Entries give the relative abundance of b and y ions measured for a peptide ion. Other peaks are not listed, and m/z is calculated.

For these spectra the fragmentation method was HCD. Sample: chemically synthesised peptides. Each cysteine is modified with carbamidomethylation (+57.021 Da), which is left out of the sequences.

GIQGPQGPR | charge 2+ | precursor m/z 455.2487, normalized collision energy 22
171.1128	30 b2+
175.1190	1 y1+
272.1717	3 y2+
277.6559	2 y5++
299.1714	29 b3+
306.1666	1 y6++
329.1932	19 y3+
356.1928	12 b4+
370.1959	100 y7++
426.7379	2 y8++
453.2456	1 b5+
457.2518	1 y4+
554.3045	25 y5+
581.3042	3 b6+
611.3260	90 y6+
638.3256	1 b7+
735.3784	1 b8+
739.3846	39 y7+

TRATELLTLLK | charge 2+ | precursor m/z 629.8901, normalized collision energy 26
147.1128	54 y1+
258.1561	3 b2+
260.1969	50 y2+
373.2809	18 y3+
393.2294	4 b7++
443.7533	24 b8++
474.3286	14 y4+
500.2953	11 b9++
556.8373	5 b10++
559.2834	9 b5+
587.4127	4 y5+
672.3675	9 b6+
700.4968	9 y6+
785.4516	24 b7+
886.4993	48 b8+
999.5833	100 b9+
1001.6241	12 y9+
1112.6674	71 b10+

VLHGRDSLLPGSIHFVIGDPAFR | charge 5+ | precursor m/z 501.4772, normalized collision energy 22
175.1190	2 y1+
213.1598	5 b2+
245.6423	92 y4++
303.1557	4 y5++
322.1874	29 y2+
393.2245	25 y3+
439.7458	2 b8++
449.2578	1 b13+++
490.2773	45 y4+
494.9440	7 b14+++
496.2878	14 b9++
543.9669	28 b15+++
573.3250	2 b11++
576.9896	45 b16+++
614.6843	13 b17+++
633.6915	25 b18+++
636.3484	2 y11++
662.3256	3 y6+
672.0338	100 b19+++
673.3830	8 b13++
704.3847	2 b20+++
741.9124	3 b14++
815.4467	3 b15++
864.9808	3 b16++
991.5684	3 b9+
1007.5471	2 b19++

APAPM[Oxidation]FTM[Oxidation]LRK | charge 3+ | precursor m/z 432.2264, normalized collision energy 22
147.1128	3 y1+
169.0972	37 b2+
240.1343	11 b3+
282.1703	1 y4++
303.2139	1 y2+
332.6942	1 y5++
337.1870	1 b4+
406.2284	1 y6++
416.2980	2 y3+
479.7461	3 y7++
484.2224	1 b5+
528.2725	100 y8++
563.3334	3 y4+
563.7910	87 y9++
574.7832	1 b10++
612.3174	53 y10++
631.2908	1 b6+
664.3810	1 y5+
811.4495	2 y6+
958.4849	1 y7+
1055.5376	1 y8+

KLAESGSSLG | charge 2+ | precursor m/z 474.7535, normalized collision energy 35
189.1234	62 y2+
242.1863	8 b2+
313.2234	7 b3+
363.1874	5 y4+
442.2660	13 b4+
529.2980	13 b5+
586.3195	17 b6+
673.3515	17 b7+
760.3835	100 b8+

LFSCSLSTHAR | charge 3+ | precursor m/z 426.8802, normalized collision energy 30
175.1190	27 y1+
192.1111	2 y3++
242.6350	1 y4++
246.1561	14 y2+
261.1598	9 b2+
342.6930	2 y6++
383.2150	18 y3+
386.2090	8 y7++
466.2244	22 y8++
484.2627	29 y4+
509.7404	27 y9++
571.2947	95 y5+
583.2746	2 y10++
684.3787	43 y6+
771.4108	100 y7+
931.4414	16 y8+
1018.4734	9 y9+

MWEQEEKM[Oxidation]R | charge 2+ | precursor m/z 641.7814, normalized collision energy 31
175.1190	14 y1+
318.1271	81 b2+
322.1544	9 y2+
418.7002	6 y6++
447.1697	25 b3+
450.2493	20 y3+
483.2215	24 y7++
575.2283	3 b4+
576.2611	64 y8++
579.2919	24 y4+
704.2708	6 b5+
708.3345	35 y5+
836.3931	54 y6+
965.4357	100 y7+
1151.5150	12 y8+

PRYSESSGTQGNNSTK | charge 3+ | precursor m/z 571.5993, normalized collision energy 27
147.1128	5 y1+
248.1605	6 y2+
252.6319	1 b4++
254.1611	4 b2+
282.1428	1 y5++
317.1532	5 b5++
335.1925	5 y3+
360.6692	10 b6++
374.6828	12 y7++
404.1852	5 b7++
417.2245	1 b3+
425.2067	12 y8++
432.6960	9 b8++
449.2354	5 y4+
453.7174	3 y9++
483.2198	15 b9++
497.2334	3 y10++
504.2565	3 b4+
540.7495	1 y11++
547.2491	12 b10++
563.2784	10 y5+
575.7598	3 b11++
620.2998	100 y6+
632.7812	2 b12++
633.2991	19 b5+
689.8027	2 b13++
720.3311	21 b6+
733.3187	2 b14++
748.3584	44 y7+
783.8426	1 b15++
807.3632	16 b7+
808.3690	6 y15++
849.4061	12 y8+
864.3846	34 b8+
906.4276	10 y9+
965.4323	12 b9+
993.4596	3 y10+
1080.4916	1 y11+

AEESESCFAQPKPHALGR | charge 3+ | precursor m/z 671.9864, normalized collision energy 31
175.1190	31 y1+
201.0870	100 b2+
330.1296	12 b3+
438.2641	19 y8++
537.8120	15 y10++
611.3462	26 y11++
650.3733	57 y6+
691.3615	27 y12++
734.8775	69 y13++
799.3988	42 y14++
842.9149	72 y15++
875.5210	67 y8+
907.4362	75 y16++

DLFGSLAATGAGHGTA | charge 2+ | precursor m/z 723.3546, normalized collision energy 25
229.1183	52 b2+
376.1867	20 b3+
433.2082	15 b4+
513.2416	7 y6+
520.2402	20 b5+
570.2631	29 y7+
609.2991	41 y14++
633.3243	14 b6+
671.3107	57 y8+
704.3614	25 b7+
742.3478	81 y9+
775.3985	13 b8+
813.3849	100 y10+
876.4462	7 b9+
926.4690	34 y11+
1013.5010	21 y12+
1070.5225	63 y13+
1217.5909	17 y14+

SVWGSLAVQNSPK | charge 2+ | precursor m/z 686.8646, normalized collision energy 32
147.1128	9 y1+
187.1077	21 b2+
244.1656	22 y2+
331.1976	13 y3+
373.1870	6 b3+
430.2085	18 b4+
445.2405	20 y4+
517.2405	3 b5+
573.2991	34 y5+
593.8144	8 y11++
630.3246	2 b6+
672.3675	53 y6+
701.3617	2 b7+
743.4046	87 y7+
856.4887	40 y8+
943.5208	45 y9+
1000.5422	100 y10+
1186.6215	34 y11+